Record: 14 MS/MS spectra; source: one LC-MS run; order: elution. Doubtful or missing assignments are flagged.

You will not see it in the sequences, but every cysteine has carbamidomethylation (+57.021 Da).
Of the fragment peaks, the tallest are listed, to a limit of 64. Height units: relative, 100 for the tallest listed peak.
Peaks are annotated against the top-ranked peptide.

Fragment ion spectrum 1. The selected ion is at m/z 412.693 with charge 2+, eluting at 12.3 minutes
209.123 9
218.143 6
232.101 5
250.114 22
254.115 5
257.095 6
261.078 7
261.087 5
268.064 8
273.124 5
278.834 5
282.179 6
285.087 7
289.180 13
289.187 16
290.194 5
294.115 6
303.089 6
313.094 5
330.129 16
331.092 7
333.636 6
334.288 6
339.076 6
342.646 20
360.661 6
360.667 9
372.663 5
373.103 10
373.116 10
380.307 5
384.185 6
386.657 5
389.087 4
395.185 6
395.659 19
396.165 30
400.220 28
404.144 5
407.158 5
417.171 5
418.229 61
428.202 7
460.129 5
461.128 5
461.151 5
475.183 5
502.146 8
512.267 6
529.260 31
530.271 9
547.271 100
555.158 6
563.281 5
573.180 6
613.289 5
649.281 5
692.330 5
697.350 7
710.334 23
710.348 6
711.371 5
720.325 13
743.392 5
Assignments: b2-NH3 (261.087), y3 (289.187), internal-EEA (330.129), y4-H2O (400.220), b3 (407.158), y4 (418.229), y5-H2O (529.260), y5 (547.271), y6-H2O (692.330), y6 (710.334)
Rank 1: NYEEAAK
Estimated confidence: 65%

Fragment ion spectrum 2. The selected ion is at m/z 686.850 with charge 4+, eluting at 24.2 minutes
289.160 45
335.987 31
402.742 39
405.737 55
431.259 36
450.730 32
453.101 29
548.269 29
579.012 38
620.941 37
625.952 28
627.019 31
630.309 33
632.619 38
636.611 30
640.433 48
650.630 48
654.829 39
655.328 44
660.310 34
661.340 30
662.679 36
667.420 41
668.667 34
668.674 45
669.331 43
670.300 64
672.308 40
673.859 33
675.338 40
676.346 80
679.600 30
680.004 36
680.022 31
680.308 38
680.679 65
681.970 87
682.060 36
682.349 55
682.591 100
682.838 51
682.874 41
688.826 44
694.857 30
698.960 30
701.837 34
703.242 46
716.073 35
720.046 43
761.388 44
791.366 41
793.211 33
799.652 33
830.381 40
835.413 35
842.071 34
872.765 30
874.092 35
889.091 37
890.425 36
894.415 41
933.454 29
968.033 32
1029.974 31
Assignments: none made
Rank 1: unassigned

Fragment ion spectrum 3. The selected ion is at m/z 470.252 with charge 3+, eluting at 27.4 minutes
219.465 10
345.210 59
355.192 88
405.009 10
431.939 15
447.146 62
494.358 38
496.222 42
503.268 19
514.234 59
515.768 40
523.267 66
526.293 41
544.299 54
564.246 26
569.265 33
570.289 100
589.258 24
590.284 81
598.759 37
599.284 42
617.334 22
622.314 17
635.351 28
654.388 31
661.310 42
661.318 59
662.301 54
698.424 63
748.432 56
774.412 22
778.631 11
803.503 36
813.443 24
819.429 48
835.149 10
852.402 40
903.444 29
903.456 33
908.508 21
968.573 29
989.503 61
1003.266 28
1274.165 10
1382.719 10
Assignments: y3 (345.210), y10(2+) (570.289), y11-NH3(2+) (590.284), b6-H2O (617.334), b6 (635.351), y6 (661.318), b7 (748.432), y7 (774.412), y8 (903.444)
Rank 1: IVGHVELNSDPTK
Estimated confidence: 90%

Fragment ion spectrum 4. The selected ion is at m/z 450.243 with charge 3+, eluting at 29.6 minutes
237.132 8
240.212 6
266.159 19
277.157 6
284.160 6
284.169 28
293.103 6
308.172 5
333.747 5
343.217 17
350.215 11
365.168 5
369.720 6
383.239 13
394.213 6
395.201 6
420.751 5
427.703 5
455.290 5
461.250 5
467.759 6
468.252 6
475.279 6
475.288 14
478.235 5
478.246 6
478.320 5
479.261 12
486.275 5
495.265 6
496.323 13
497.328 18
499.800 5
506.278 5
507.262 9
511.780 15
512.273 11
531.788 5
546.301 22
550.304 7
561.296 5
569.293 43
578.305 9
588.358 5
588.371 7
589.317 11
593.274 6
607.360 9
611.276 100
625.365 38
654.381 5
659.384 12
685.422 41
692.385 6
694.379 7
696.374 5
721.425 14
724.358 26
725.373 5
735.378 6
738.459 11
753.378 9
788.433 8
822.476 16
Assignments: y2-H2O (266.159), y2 (284.169), internal-LVH (350.215), y3 (383.239), b4 (395.201), b5-H2O (478.246), internal-ELVH (479.261), y4 (496.323), y9(2+) (506.278), b6-H2O (593.274), y5-H2O (607.360), b6 (611.276), y5 (625.365), y6-NH3 (721.425), b7 (724.358), y6 (738.459)
Rank 1: HISGTDLELVHK
Estimated confidence: 99%

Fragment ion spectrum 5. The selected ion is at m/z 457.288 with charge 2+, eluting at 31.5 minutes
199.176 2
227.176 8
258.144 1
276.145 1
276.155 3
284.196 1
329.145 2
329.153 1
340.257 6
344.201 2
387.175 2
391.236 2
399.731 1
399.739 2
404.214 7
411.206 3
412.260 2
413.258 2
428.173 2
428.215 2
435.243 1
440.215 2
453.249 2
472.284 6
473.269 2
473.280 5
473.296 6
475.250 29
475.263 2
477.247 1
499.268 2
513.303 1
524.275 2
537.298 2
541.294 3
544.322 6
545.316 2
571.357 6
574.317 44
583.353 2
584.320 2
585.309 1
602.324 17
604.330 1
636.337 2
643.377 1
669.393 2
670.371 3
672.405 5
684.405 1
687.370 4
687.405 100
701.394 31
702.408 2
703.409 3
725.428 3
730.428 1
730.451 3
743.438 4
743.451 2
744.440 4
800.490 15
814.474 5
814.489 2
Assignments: b2 (227.176), y2-H2O (258.144), y2 (276.155), internal-IVA (284.196), internal-AQE (329.145), b3 (340.257), y6(2+) (344.201), y3 (404.214), internal-VAQE (428.215), y4 (475.250), y5 (574.317), y6-H2O (669.393), y6-NH3 (670.371), y6 (687.405), y7 (800.490)
Rank 1: LIIVAQEK
Estimated confidence: 95%

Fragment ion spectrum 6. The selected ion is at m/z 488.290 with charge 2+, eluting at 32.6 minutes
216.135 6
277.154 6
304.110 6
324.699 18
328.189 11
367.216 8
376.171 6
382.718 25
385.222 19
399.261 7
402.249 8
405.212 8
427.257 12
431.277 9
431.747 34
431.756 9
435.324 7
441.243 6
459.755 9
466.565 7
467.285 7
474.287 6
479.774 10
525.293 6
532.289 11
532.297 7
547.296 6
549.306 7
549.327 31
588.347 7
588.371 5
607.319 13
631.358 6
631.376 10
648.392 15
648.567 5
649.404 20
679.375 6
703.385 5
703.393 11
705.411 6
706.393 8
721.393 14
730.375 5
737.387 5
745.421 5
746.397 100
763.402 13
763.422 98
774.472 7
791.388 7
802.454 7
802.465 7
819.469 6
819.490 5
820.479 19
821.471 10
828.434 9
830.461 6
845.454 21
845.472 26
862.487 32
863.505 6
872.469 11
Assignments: y5(2+) (324.699), b3 (328.189), a4 (399.261), b4 (427.257), y7(2+) (431.747), parent-NH3(2+) (479.774), y4-NH3 (532.297), y4 (549.327), y5-NH3 (631.376), y5 (648.392), y6-H2O (745.421), y6-NH3 (746.397), y6 (763.422), y7-NH3 (845.454), y7 (862.487)
Rank 1: IVDVFARR
Estimated confidence: 60%

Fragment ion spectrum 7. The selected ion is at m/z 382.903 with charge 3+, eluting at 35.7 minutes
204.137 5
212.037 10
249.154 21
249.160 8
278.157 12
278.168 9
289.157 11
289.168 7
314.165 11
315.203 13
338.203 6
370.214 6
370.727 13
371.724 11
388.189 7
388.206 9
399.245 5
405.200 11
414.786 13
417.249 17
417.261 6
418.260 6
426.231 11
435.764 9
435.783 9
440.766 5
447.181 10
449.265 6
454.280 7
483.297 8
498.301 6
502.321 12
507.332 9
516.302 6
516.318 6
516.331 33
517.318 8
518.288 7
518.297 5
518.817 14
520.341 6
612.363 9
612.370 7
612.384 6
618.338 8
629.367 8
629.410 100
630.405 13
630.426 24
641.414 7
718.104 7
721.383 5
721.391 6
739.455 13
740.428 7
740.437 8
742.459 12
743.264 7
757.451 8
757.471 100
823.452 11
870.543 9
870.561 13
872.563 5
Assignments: a2 (249.160), y5(2+) (315.203), y6-NH3(2+) (370.727), y3-H2O (399.245), y3 (417.261), y7(2+) (435.783), y4 (516.331), y8(2+) (517.318), b4 (518.297), y5-NH3 (612.384), y5 (629.410), y6-NH3 (740.437), y6 (757.471), y7 (870.543)
Rank 1: LYIQLVNRK
Estimated confidence: 99%

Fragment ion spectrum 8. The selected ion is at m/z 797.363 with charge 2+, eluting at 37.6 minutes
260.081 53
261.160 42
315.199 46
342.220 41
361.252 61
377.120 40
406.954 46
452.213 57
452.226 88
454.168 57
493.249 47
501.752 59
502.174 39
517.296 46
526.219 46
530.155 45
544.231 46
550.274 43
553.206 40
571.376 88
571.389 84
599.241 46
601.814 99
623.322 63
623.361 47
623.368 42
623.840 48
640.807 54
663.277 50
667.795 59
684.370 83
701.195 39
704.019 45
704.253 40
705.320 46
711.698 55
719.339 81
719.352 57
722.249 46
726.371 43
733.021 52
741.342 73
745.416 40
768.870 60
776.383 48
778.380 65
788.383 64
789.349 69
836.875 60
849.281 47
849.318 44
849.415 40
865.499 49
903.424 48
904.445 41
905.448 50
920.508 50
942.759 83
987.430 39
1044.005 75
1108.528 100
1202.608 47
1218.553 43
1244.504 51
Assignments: b2 (261.160), y5 (517.296), y7 (745.416), b7 (849.318), y11 (1218.553)
Rank 1: IFDDDNEEVAIGEK
Estimated confidence: 90%

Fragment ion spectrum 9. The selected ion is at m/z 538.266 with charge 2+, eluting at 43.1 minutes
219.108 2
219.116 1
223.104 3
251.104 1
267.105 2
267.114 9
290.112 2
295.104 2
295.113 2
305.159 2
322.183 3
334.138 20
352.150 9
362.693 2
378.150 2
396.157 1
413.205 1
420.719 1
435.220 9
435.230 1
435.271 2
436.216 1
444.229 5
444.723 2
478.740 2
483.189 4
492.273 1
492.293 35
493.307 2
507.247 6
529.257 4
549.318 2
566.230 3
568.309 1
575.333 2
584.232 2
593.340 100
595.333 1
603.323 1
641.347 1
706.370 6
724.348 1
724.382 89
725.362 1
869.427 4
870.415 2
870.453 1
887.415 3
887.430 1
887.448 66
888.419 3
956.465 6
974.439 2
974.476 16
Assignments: internal-SY (251.104), internal-YM-CO (267.114), internal-YM (295.113), y2-NH3 (305.159), b3-H2O (334.138), b3 (352.150), y6(2+) (362.693), internal-YMT-H2O (378.150), internal-YMT (396.157), y7-H2O(2+) (435.220), y3 (435.271), y7(2+) (444.229), y8-H2O(2+) (478.740), b4 (483.189), y4 (492.293), parent-H2O(2+) (529.257), b5-H2O (566.230), y5-H2O (575.333), b5 (584.232), y5 (593.340), y6-H2O (706.370), y6 (724.382), y7-H2O (869.427), y7-NH3 (870.415), y7 (887.448), y8-H2O (956.465), y8 (974.476)
Rank 1: TSYMTGIFR
Estimated confidence: 99%

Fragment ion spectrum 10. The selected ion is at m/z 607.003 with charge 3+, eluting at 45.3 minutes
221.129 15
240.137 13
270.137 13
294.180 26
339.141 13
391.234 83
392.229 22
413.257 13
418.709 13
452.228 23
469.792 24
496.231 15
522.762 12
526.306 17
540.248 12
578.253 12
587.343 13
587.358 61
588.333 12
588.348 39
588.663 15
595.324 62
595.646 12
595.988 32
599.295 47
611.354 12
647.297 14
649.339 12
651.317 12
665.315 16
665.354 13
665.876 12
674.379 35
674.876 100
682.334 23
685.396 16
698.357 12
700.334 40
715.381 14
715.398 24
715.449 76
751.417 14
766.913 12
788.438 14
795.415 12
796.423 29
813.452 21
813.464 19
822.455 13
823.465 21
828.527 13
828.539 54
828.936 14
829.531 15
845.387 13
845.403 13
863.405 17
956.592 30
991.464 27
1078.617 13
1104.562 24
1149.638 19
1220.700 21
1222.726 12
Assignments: y2 (294.180), b4 (339.141), y3 (391.234), b5 (452.228), b9(2+) (496.231), internal-FTYQ (540.248), y5 (587.358), b6 (599.295), b12(2+) (665.354), b7-H2O (682.334), b7 (700.334), y6 (715.449), y7 (828.539), b8-H2O (845.387), b8 (863.405), y8 (956.592), b9 (991.464), b10 (1104.562), y10 (1220.700)
Rank 1: GHGSLFTYQIKPVPFK
Estimated confidence: 99%

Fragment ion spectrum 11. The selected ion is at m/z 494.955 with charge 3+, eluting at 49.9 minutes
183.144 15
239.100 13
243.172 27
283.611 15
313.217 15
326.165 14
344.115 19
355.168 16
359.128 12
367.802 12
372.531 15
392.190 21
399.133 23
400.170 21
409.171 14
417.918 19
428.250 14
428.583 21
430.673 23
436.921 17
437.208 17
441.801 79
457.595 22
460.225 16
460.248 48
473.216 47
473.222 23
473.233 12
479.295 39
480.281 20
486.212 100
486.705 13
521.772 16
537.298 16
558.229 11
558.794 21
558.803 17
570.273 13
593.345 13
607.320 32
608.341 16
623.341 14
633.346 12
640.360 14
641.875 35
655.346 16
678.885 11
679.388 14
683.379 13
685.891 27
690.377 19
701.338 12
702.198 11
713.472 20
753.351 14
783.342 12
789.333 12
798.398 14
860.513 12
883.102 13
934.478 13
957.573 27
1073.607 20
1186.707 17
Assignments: y4(2+) (243.172), y11(3+) (428.250), y11(3+) iso1 (428.583), y8(2+) (479.295), y10(2+) (593.345), b6 (623.341), y11(2+) (641.875), y7 (860.513), y8 (957.573)
Rank 1: LSPLDPFIDKPIK
Estimated confidence: 90%

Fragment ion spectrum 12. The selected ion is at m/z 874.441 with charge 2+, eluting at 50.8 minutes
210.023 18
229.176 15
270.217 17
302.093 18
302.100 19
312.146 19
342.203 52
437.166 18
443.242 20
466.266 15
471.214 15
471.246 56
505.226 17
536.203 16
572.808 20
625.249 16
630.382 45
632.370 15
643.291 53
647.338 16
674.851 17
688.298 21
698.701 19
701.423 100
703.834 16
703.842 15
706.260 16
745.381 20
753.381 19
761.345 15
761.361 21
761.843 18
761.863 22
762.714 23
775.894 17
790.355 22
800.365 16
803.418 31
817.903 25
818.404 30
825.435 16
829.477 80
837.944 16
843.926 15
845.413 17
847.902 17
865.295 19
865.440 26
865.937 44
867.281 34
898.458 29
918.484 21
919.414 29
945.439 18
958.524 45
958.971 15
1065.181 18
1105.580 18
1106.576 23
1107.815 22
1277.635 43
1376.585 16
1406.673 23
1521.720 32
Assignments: internal-DEG (302.100), b3 (342.203), b4 (471.246), y5 (630.382), b6 (643.291), y6 (701.423), y12(2+) (703.842), y13(2+) (761.361), y13(2+) iso1 (761.863), b7 (790.355), y14(2+) (817.903), y14(2+) iso1 (818.404), y7 (829.477), parent-H2O(2+) (865.440), parent-NH3(2+) (865.937), b8 (919.414), y8 (958.524), y9 (1105.580), y9 iso1 (1106.576), y11 (1277.635), y12 (1406.673), y13 (1521.720)
Rank 1: LIDEGDFEQAQELIK
Estimated confidence: 99%

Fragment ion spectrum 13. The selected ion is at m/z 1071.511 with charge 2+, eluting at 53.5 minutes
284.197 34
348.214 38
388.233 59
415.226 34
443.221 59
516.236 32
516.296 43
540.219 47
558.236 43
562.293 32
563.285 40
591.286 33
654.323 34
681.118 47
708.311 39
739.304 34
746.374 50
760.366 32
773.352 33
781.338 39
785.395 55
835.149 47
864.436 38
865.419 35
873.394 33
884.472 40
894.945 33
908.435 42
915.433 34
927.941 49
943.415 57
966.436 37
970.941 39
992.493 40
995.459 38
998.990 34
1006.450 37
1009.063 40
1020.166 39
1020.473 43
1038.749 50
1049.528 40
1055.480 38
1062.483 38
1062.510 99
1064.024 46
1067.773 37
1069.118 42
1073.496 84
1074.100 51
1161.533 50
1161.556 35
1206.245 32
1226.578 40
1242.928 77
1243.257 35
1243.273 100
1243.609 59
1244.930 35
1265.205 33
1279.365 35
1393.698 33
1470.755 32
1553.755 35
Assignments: y4 (388.233), b4 (443.221), y5 (516.296), y9 (864.436), y10 (992.493), parent-H2O(2+) (1062.510)
Rank 1: VDEVFMGCVLQAGYGQGVGR
Estimated confidence: 65%

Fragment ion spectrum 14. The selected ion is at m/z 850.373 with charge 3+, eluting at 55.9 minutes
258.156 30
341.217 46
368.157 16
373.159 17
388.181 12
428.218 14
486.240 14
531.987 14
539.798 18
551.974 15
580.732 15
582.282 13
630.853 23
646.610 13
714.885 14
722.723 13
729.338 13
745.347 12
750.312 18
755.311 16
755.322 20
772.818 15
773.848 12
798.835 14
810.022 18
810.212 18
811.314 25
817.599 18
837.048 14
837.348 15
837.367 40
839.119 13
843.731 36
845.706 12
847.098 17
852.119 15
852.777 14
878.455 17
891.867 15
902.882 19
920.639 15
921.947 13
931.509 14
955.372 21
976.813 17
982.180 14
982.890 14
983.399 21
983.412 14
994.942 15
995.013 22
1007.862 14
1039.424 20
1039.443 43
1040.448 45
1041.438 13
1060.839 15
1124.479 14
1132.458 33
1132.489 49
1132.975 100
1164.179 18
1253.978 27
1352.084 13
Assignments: a2 (258.156), y3 (341.217), b5 (745.347), y17(3+) (755.322), y13(2+) (837.367), y14(2+) (902.882), y15(2+) (982.890), y15(2+) iso1 (983.399), y16(2+) (1039.443), y17(2+) (1132.489)
Rank 1: VWWLCMECGYWHYAEHPPK
Estimated confidence: 90%

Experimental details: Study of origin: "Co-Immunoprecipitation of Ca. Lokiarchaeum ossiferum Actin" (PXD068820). The sample analysed here came from Candidatus Lokiarchaeum ossiferum. The sample: material: formaldehyde-crosslinked cell lysate; treatment: anti-Lokiactin antibody pull-down; extract: immunoprecipitation, on-bead digest. enzyme=trypsin. The experiment used timsTOF HT as its mass spectrometer.